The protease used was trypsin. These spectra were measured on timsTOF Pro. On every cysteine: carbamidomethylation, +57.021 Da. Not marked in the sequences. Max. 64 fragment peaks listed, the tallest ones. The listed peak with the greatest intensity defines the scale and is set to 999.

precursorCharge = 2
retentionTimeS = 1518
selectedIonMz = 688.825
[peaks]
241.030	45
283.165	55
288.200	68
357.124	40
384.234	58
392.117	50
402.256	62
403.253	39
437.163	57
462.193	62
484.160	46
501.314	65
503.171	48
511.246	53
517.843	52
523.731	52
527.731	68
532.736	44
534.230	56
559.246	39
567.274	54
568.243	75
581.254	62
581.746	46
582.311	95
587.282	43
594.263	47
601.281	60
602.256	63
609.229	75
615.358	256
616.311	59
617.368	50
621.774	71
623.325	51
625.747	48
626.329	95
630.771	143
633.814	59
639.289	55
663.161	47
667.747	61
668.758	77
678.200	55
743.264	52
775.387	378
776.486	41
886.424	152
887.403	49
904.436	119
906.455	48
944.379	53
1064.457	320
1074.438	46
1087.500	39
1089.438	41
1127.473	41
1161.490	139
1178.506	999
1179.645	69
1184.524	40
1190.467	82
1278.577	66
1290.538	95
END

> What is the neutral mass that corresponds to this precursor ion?
The value is 1375.635 Da, the product of (m/z − 1.00728) and 2.

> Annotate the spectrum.
y2 +LR (288.20), y4 +VN (501.31), y5 +N (615.36), y6 +C (775.39), y7 +E (904.44), y8 +C (1064.46), y8++ (532.74), y9 +N (1178.51), y10++ +V (639.29), b5 (602.26), b9 (1089.44), y3-H2O (384.23), y7-H2O (886.42), y7-NH3 (887.40), y8-H2O++ (523.73), y9-NH3 (1161.49), y10-NH3++ (630.77), b10-H2O (1184.52)

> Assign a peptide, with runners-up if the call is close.
- VVNCECNVNLR | 0.99